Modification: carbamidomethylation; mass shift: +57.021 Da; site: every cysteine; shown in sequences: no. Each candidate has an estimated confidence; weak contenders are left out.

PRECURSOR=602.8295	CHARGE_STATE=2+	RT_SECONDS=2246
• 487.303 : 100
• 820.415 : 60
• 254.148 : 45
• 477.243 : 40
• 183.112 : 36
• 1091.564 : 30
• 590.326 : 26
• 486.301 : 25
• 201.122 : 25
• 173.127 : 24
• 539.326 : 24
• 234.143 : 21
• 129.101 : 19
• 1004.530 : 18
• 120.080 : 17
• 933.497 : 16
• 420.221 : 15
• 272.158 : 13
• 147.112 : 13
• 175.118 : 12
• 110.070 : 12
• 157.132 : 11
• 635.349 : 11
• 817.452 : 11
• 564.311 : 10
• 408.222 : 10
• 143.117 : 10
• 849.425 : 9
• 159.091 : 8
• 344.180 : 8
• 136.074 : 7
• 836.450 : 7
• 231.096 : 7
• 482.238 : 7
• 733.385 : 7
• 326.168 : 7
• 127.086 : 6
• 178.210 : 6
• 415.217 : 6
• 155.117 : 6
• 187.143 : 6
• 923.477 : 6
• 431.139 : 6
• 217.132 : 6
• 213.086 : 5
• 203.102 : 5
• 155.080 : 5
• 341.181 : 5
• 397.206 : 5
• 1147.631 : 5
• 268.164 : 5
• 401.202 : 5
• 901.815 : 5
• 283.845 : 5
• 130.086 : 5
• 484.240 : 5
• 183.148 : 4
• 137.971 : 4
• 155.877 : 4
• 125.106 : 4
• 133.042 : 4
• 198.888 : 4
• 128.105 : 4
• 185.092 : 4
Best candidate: ISALSE(me)IGWSK (probable)
Modified residues: methylation on E6
Molecular formula: C55H89N13O17
Theoretical neutral mass: 1203.6499 Da
Precursor mass error: -4.6 ppm
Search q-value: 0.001
Protein: beta-N-acetylhexosaminidase (Fjoh_4808, A5FAG5)
Protein's organism: Flavobacterium johnsoniae
Neutral mass: 1203.644 Da
Ions assigned: y1-H2O 129.101; y1-NH3 130.086; y1 147.112; W immonium 159.091; a2 173.127; b2-H2O 183.112; b2 201.122; int SE(me)-CO 203.102; int SE(me)-H2O 213.086; int SE(me) 231.096; y2 234.143; b3-H2O 254.148; b3 272.158; int LSE(me)-H2O 326.168; int LSE(me) 344.180; int SE(me)IG 401.202; int ALSE(me) 415.217; y3 420.221; y4 477.243; y5 590.326; y6 733.385; y7 820.415; y8 933.497; y9 1004.530; y10 1091.564

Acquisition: The sample derives from Flavobacterium johnsoniae UW101. Sample conditions: strain: UW101; material: soluble fraction; extract: SDS-PAGE gel bands, trypsin digest. The proteins underwent trypsin digestion. Instrument used: Orbitrap Fusion Lumos.